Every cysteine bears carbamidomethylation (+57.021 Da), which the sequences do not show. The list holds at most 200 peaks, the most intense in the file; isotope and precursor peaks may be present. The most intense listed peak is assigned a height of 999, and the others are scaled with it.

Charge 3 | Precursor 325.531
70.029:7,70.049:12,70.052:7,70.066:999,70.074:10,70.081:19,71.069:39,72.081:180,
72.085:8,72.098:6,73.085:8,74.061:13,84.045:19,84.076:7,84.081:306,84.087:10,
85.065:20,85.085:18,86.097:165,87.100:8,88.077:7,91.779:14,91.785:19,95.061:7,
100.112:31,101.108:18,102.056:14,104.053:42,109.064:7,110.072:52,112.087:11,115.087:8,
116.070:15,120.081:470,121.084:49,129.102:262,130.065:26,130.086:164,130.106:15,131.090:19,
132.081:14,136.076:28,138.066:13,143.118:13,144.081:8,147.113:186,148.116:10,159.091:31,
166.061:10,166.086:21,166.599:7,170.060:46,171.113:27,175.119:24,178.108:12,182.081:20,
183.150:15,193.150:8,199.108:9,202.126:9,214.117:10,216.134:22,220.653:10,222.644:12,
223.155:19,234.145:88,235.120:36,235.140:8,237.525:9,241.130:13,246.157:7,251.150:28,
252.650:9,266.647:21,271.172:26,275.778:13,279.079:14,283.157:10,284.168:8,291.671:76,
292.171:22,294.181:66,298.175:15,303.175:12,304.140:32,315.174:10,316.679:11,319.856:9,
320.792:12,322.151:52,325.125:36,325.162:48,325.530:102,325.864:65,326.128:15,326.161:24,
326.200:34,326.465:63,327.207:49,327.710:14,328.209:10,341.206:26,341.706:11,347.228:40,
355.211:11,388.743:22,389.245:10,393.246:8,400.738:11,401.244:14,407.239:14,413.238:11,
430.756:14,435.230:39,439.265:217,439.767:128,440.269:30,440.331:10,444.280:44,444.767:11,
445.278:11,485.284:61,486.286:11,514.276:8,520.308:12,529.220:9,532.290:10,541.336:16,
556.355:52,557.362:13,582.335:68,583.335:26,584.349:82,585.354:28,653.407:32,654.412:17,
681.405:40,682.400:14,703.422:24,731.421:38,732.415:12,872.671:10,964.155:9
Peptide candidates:
1) PTRLNVFK, 0.98
PTMs: none; Formula: C45H75N13O11; Matched intensity: 68%; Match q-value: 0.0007; Organism: Mus musculus; Neutral mass: 973.571 Da; Residues whose order the peaks leave open: L4-N5
Assigned peaks: imm P = 70.066; imm P iso1 = 71.069; imm V = 72.081; imm V iso1 = 73.085; y1^2+ = 74.061; imm K-NH3 = 84.081; imm K-NH3 iso1 = 85.085; imm L/I = 86.097; imm L/I iso1 = 87.100; imm K = 101.108; imm R-NH3 = 112.087; imm F = 120.081; imm F iso1 = 121.084; y1-H2O = 129.102; y1-NH3 = 130.086; y1-H2O iso1 = 130.106; y1-NH3 iso1 = 131.090; y1 = 147.113; y1 iso1 = 148.116; a2 = 171.113; b3^2+ = 178.108; b2 = 199.108; internal NV = 214.117; b5-NH3^2+ = 283.157; b5^2+ = 291.671; b5^2+ iso1 = 292.171; y2 = 294.181; p-NH3^3+ = 319.856; p^3+ = 325.530; p^3+ iso1 = 325.864; p^3+ iso2 = 326.200; b6^2+ = 341.206; b6^2+ iso1 = 341.706; b3 = 355.211; y6^2+ = 388.743; y6^2+ iso1 = 389.245; y3 = 393.246; y7-NH3^2+ = 430.756; y7^2+ = 439.265; y7^2+ iso1 = 439.767; y7^2+ iso2 = 440.269; internal TRLN = 485.284; internal TRLN iso1 = 486.286; b5 = 582.335; b5 iso1 = 583.335; a6 = 653.407; a6 iso1 = 654.412; b6 = 681.405

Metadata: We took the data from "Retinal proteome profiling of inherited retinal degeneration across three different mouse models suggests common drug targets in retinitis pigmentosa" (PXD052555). The sample was sourced from Mus musculus. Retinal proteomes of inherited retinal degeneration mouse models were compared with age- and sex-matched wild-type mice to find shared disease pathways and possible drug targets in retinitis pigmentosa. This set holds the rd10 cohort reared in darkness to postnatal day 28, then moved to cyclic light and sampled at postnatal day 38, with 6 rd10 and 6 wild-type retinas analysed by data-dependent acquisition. Sample details: material: retina; genotype: Pde6b rd10 homozygous; health: retinitis pigmentosa model; time: postnatal day 38; setting: dark rearing to postnatal day 28, then cyclic light rearing for 9 days; sex: male. The protease used was trypsin. Spectra were recorded on Q Exactive using HCD fragmentation.